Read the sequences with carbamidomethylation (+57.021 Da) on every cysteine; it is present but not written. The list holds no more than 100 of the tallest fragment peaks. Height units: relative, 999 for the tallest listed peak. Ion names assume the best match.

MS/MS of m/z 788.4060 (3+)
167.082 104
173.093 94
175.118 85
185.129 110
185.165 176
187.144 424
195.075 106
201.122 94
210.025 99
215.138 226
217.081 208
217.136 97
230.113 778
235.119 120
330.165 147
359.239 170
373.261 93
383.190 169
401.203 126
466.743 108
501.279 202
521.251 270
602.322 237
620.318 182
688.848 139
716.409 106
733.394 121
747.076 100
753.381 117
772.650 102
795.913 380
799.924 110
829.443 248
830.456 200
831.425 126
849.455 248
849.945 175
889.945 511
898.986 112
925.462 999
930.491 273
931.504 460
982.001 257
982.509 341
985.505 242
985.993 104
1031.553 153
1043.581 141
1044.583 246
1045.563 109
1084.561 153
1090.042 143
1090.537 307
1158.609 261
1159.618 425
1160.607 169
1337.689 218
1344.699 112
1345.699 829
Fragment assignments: [(175.118, "y1 +R"), (501.279, "y8 2+"), (688.848, "y11 2+ +PYD"), (795.913, "y13 2+ +TL"), (889.945, "y15 2+ +GM"), (925.462, "y16 2+ +A"), (982.001, "y17 2+ +I"), (1090.042, "y19 2+ +SE"), (185.129, "b2 +AL"), (401.203, "b4 +SE"), (1084.561, "b11"), (383.190, "b4-H2O"), (330.165, "internal LSE"), (982.509, "y17 2+ isotope"), (1090.537, "y19 2+ isotope")]
Proposed peptides:
* ALSEIAGMTLPYDTLDQVRNR [0.90]
Molecular formula: C101H167N29O34S | Precursor error: +0.5 ppm | Explained intensity: 31% | Bonds covered: 9 of 20 | Source protein: NADH-ubiquinone oxidoreductase 75 kDa subunit, mitochondrial (NDUFS1, P28331) | Residues: 625-645 | Organism: Homo sapiens | Observed mass: 2362.196 Da | Stretches of unproven order: A1-L2, S3-E4, G7-M8, T9-L10, Y12-D13, T14-N20

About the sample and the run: The study covers Homo sapiens and Mus musculus. Proteolytic enzyme: trypsin. The spectra were recorded on Q Exactive.